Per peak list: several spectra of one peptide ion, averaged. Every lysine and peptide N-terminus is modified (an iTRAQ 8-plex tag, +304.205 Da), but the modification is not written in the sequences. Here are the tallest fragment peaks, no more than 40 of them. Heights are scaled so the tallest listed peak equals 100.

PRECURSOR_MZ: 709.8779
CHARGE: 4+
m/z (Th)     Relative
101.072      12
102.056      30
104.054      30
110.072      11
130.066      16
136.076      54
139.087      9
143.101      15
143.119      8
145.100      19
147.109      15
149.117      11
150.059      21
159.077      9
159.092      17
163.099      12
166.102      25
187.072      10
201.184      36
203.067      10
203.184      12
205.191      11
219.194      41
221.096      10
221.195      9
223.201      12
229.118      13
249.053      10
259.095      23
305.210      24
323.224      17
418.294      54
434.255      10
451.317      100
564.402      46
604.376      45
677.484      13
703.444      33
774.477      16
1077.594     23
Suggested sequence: LWVASTDYTGEMAVSDEILK
P(correct): 90%
Monoisotopic mass: 2835.4826 Da
Backbone bonds with an ion: 8 of 19
Protein: Isoleucine--tRNA ligase (ileS, P00956)
Residues the ladder does not order: S5-D7, Y8-E17
Peak assignments: imm(E) 102.056, imm(M) 104.054, imm(Y) 136.076, internal AS 159.077, imm(W) 159.092, internal GE 187.072, internal SD 203.067, whole tag 305.210, b1+ 418.294, y1+ 451.317, y2+ 564.402, b2+ 604.376, y3+ 677.484, b3+ 703.444, b4+ 774.477, b7+ 1077.594

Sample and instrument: This one is from Escherichia coli. Acquired with HCD fragmentation.